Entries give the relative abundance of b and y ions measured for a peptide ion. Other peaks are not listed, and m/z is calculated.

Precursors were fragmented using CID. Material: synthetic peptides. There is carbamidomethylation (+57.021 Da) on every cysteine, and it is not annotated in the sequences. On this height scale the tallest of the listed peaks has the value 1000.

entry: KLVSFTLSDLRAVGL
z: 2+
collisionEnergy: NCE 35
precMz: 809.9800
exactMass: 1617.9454
MZ: [242.186,288.192,341.255,359.229,372.224,395.247,428.287,472.282,496.277,515.330,575.355,596.340,628.414,630.869,639.856,666.388,676.403,689.390,715.922,743.441,744.433,789.487,830.473,876.519,943.557,991.546,1044.605,1104.630,1191.673,1260.731,1278.705,1331.768,1377.774,1430.837,1487.858,1490.858]
int: [12,3,64,8,2,3,48,7,6,118,147,1,967,91,5,227,85,9,1000,213,314,196,381,87,244,611,467,59,212,71,406,18,278,8,1,111]
ion: ["b(2)","y(3)","b(3)","y(4)","y(7)^2","b(7)^2","b(4)","y(9)^2","b(9)^2","y(5)","b(5)","y(11)^2","y(6)","b(11)^2","y(12)^2","b(12)^2","b(6)","y(13)^2","b(13)^2","y(7)","b(14)^2","b(7)","y(8)","b(8)","y(9)","b(9)","y(10)","b(10)","y(11)","b(11)","y(12)","b(12)","y(13)","b(13)","b(14)","y(14)"]

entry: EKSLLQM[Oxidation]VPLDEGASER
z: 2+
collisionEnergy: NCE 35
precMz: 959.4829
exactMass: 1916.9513
MZ: [304.162,345.177,391.194,458.261,462.231,473.257,487.233,519.252,571.345,578.326,610.285,648.295,674.314,699.404,700.361,730.856,763.322,764.390,787.398,830.914,846.439,872.427,876.406,945.507,973.458,1072.527,1155.644,1219.562,1270.671,1347.621,1399.714,1456.735,1460.705,1527.772,1573.789,1614.804,1660.821,1743.847]
int: [6,7,34,11,19,8,10,108,48,3,11,393,23,80,46,9,91,68,24,36,75,10,77,165,1000,226,77,159,187,149,33,11,88,10,33,13,39,20]
ion: ["y(2)","b(3)","y(3)","b(4)","y(4)","b(8)^2","y(9)^2","y(5)","b(5)","b(10)^2","y(11)^2","y(6)","y(12)^2","b(6)","b(12)^2","y(13)^2","y(7)","b(14)^2","y(14)^2","y(15)^2","b(7)","b(16)^2","y(8)","b(8)","y(9)","y(10)","b(10)","y(11)","b(11)","y(12)","b(12)","b(13)","y(13)","b(14)","y(14)","b(15)","y(15)","b(16)"]

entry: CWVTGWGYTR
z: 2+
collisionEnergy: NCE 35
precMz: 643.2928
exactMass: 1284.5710
MZ: [276.167,341.669,347.117,370.180,439.230,446.186,470.238,496.251,547.233,563.277,604.255,682.331,739.352,790.334,840.400,847.356,939.468,1010.419,1111.467,1125.548]
int: [45,4,358,23,62,453,9,394,128,17,55,171,467,133,1000,28,741,33,30,11]
ion: ["y(2)","y(5)^2","b(2)","y(6)^2","y(3)","b(3)","y(8)^2","y(4)","b(4)","y(9)^2","b(5)","y(5)","y(6)","b(6)","y(7)","b(7)","y(8)","b(8)","b(9)","y(9)"]

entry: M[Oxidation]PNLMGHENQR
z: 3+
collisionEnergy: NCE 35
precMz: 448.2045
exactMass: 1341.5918
MZ: [152.092,175.119,209.114,245.095,303.178,342.165,359.138,370.675,399.175,417.220,436.196,472.222,492.738,520.718,546.263,549.759,584.747,598.285,603.263,660.284,683.322,740.343,797.343,871.384,984.468,1040.429]
int: [3,112,5,69,13,129,86,919,258,142,1000,34,211,17,195,332,31,376,34,22,13,44,17,19,2,2]
ion: ["y(2)^2","y(1)","y(3)^2","b(2)","y(2)","y(5)^2","b(3)","y(6)^2","b(7)^2","y(3)","y(7)^2","b(4)","y(8)^2","b(9)^2","y(4)","y(9)^2","b(10)^2","y(10)^2","b(5)","b(6)","y(5)","y(6)","b(7)","y(7)","y(8)","b(9)"]

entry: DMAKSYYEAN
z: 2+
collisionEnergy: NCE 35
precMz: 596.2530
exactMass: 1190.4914
MZ: [204.098,247.075,267.123,318.112,333.140,430.186,446.207,473.219,494.708,496.204,530.226,533.239,538.740,659.267,696.302,746.299,859.365,874.394,945.431,988.408,1059.445,1076.472]
int: [126,104,1,83,112,12,104,22,115,319,218,73,221,89,321,166,353,142,293,497,1000,2]
ion: ["y(2)","b(2)","b(5)^2","b(3)","y(3)","b(7)^2","b(4)","y(8)^2","b(8)^2","y(4)","b(9)^2","b(5)","y(9)^2","y(5)","b(6)","y(6)","b(7)","y(7)","y(8)","b(8)","b(9)","y(9)"]

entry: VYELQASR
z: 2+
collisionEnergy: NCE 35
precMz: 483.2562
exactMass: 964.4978
MZ: [175.119,231.127,262.151,263.139,333.188,352.190,392.182,461.247,505.266,574.331,633.324,703.373,704.361,791.393,866.437]
int: [20,2,88,379,171,14,208,260,103,388,79,1000,398,22,80]
ion: ["y(1)","y(4)^2","y(2)","b(2)","y(3)","y(6)^2","b(3)","y(4)","b(4)","y(5)","b(5)","y(6)","b(6)","b(7)","y(7)"]

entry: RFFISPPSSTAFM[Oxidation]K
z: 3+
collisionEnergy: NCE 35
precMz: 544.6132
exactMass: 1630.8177
MZ: [221.112,226.126,256.630,282.668,294.148,304.177,307.154,326.184,350.670,374.711,394.186,423.237,441.217,442.713,451.245,466.753,491.239,510.269,512.254,534.755,560.793,564.329,591.297,596.311,613.301,651.361,669.846,700.333,738.366,743.363,748.414,787.365,845.467,884.418,932.499,981.471,1019.531,1068.503,1120.579]
int: [1,3,3,11,7,4,3,33,18,41,2,46,52,33,12,42,1000,19,43,106,31,102,3,50,27,644,16,28,4,43,9,25,2,82,6,7,1,3,1]
ion: ["y(3)^2","b(3)^2","y(4)^2","b(4)^2","y(2)","b(2)","y(5)^2","b(5)^2","y(6)^2","b(6)^2","y(7)^2","b(7)^2","y(3)","y(8)^2","b(3)","b(8)^2","y(9)^2","b(9)^2","y(4)","y(10)^2","b(10)^2","b(4)","y(11)^2","b(11)^2","y(5)","b(5)","b(12)^2","y(6)","y(13)^2","b(13)^2","b(6)","y(7)","b(7)","y(8)","b(8)","y(9)","b(9)","y(10)","b(10)"]

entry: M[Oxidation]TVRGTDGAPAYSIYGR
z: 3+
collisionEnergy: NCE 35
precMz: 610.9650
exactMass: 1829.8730
MZ: [175.119,198.106,232.140,249.090,281.144,298.164,331.668,348.159,379.695,389.182,395.204,415.214,417.692,453.211,463.740,499.259,501.737,504.260,508.288,527.769,537.256,561.281,585.283,595.320,618.788,635.807,662.304,662.329,664.318,718.846,742.368,758.383,777.356,791.902,800.377,828.888,829.420,834.377,842.426,905.415,926.473,997.510,1002.467,1054.532,1073.504,1169.559,1236.568,1270.606,1599.747]
int: [4,2,17,4,1,3,7,5,10,12,161,3,19,180,1000,17,41,8,64,14,167,16,17,187,51,7,103,103,14,85,24,146,24,27,74,26,43,24,17,447,231,2,2,2,16,2,1,1,1]
ion: ["y(1)","y(3)^2","y(2)","b(2)","b(5)^2","y(5)^2","b(6)^2","b(3)","y(6)^2","b(7)^2","y(3)","y(7)^2","b(8)^2","b(9)^2","y(8)^2","y(9)^2","b(10)^2","b(4)","y(4)","y(10)^2","b(11)^2","b(5)","y(11)^2","y(5)","b(12)^2","y(12)^2","b(13)^2","b(6)","y(13)^2","b(14)^2","y(14)^2","y(6)","b(7)","y(15)^2","b(15)^2","b(16)^2","y(7)","b(8)","y(16)^2","b(9)","y(8)","y(9)","b(10)","y(10)","b(11)","y(11)","b(12)","y(12)","b(15)"]

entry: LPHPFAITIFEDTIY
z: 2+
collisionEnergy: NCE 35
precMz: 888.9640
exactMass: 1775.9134
MZ: [295.165,348.203,388.726,396.213,439.250,445.256,495.792,511.240,569.326,592.324,633.848,640.282,663.361,741.885,776.445,787.351,798.427,832.422,877.493,900.435,990.577,1001.483,1114.567,1137.646,1185.604,1266.688,1332.672,1381.715,1429.725,1482.763,1566.784,1595.847,1663.837]
int: [20,23,2,7,2,3,5,10,14,27,47,60,280,598,392,63,1000,25,23,6,266,18,7,148,4,112,4,91,13,131,1,10,1]
ion: ["y(2)","b(3)","b(7)^2","y(3)","b(8)^2","b(4)","b(9)^2","y(4)","b(10)^2","b(5)","b(11)^2","y(5)","b(6)","b(13)^2","b(7)","y(6)","b(14)^2","y(14)^2","b(8)","y(7)","b(9)","y(8)","y(9)","b(10)","y(10)","b(11)","y(11)","b(12)","y(12)","b(13)","y(13)","b(14)","y(14)"]